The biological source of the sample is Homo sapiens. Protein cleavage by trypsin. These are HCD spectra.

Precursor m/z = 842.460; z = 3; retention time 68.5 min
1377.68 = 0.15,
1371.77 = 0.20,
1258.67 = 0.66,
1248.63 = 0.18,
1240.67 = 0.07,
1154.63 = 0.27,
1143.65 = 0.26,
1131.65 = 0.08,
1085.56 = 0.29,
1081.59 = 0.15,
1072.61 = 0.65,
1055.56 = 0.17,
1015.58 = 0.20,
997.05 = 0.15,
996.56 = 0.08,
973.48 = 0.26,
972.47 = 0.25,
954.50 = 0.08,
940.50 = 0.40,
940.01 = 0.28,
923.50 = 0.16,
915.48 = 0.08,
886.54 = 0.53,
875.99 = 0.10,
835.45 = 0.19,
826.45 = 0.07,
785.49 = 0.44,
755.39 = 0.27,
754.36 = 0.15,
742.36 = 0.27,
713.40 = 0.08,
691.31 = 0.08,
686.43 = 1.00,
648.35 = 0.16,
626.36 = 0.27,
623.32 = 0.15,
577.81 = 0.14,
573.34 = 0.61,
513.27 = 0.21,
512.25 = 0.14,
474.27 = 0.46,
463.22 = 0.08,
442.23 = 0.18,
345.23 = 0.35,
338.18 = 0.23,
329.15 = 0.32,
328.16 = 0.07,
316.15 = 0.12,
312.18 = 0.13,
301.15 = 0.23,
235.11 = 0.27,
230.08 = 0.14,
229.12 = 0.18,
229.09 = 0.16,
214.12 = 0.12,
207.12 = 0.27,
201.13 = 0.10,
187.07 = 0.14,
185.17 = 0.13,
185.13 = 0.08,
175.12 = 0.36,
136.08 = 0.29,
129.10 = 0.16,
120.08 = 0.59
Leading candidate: N[+0.9840]GGVIALESVNVIDAGETVLVEGLR
Probability correct: 99%
Mods: deamidation on N1
Molecular formula: C109H185N29O39
Bond coverage: 16 of 24
Protein's organism: Homo sapiens
Residues the ladder does not order: N1-G3, E8-I13, G23-L24
Peak labels:
| m/z | ion |
|---|---|
| 175.12 | y1 |
| 345.23 | y3 |
| 474.27 | y4 |
| 573.34 | y5 |
| 686.43 | y6 |
| 785.49 | y7 |
| 886.54 | y8 |
| 1015.58 | y9 |
| 1072.61 | y10 |
| 1143.65 | y11 |
| 1258.67 | y12 |
| 230.08 | b3 |
| 329.15 | b4 |
| 442.23 | b5 |
| 513.27 | b6 |
| 626.36 | b7 |
| 1240.67 | y12-H2O |
| 923.50 | b10-H2O |
| 301.15 | a4 |
| 185.13 | IA internal |
| 187.07 | DA internal |
| 201.13 | TV internal |
| 214.12 | VN internal |
| 229.12 | ID internal |
| 316.15 | ESV internal |